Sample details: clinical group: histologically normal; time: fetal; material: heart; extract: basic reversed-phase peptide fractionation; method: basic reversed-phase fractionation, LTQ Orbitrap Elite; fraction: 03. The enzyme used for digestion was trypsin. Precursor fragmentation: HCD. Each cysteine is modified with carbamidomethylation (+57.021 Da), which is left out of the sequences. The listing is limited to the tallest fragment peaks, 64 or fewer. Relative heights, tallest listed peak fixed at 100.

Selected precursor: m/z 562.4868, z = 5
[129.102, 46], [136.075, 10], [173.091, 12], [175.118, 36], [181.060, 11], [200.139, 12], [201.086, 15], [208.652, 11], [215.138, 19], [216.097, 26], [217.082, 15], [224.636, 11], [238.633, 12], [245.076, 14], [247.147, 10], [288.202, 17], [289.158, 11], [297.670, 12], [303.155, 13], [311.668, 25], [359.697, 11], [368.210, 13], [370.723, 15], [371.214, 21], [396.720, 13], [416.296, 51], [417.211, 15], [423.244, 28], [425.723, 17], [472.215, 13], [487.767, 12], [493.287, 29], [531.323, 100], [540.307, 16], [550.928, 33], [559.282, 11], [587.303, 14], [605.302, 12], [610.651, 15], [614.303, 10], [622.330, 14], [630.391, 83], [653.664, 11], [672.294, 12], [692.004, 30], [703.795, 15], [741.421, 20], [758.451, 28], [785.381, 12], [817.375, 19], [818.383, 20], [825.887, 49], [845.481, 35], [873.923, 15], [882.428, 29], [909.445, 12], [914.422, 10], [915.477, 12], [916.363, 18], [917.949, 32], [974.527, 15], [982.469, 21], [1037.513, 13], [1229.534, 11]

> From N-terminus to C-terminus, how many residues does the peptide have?
24 residues in total.

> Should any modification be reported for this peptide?
Yes, the peptide carries deamidation on N21.

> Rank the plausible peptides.
- KVQHELDEAEERADIAESQVN[Deamidated]KLR: very high, 99%

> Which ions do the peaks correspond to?
175.118: y1 +R | 288.202: y2 +L | 416.296: y3 +K | 208.652: y3 2+ | 531.323: y4 +N[Deamidated] | 630.391: y5 +V | 758.451: y6 +Q | 845.481: y7 +S | 423.244: y7 2+ | 974.527: y8 +E | 487.767: y8 2+ | 915.477: y16 2+ | 610.651: y16 3+ | 653.664: y17 3+ +E | 692.004: y18 3+ +D | 493.287: b4 | 247.147: b4 2+ | 622.330: b5 +E | 311.668: b5 2+ | 368.210: b6 2+ +L | 425.723: b7 2+ +D | 825.887: b14 2+ | 550.928: b14 3+ | 882.428: b15 2+ +I | 917.949: b16 2+ +A | 982.469: b17 2+ +E | 200.139: y3-NH3 2+ | 741.421: y6-NH3 | 371.214: y6-NH3 2+ | 238.633: b4-NH3 2+ | 605.302: b5-NH3 | 303.155: b5-NH3 2+ | 359.697: b6-NH3 2+ | 417.211: b7-NH3 2+ | 817.375: b14-NH3 2+ | 873.923: b15-NH3 2+ | 173.091: internal-EA-CO | 201.086: internal-EA | 216.097: internal-SQ | 217.082: internal-ES | 245.076: internal-DE | 472.215: internal-ERAD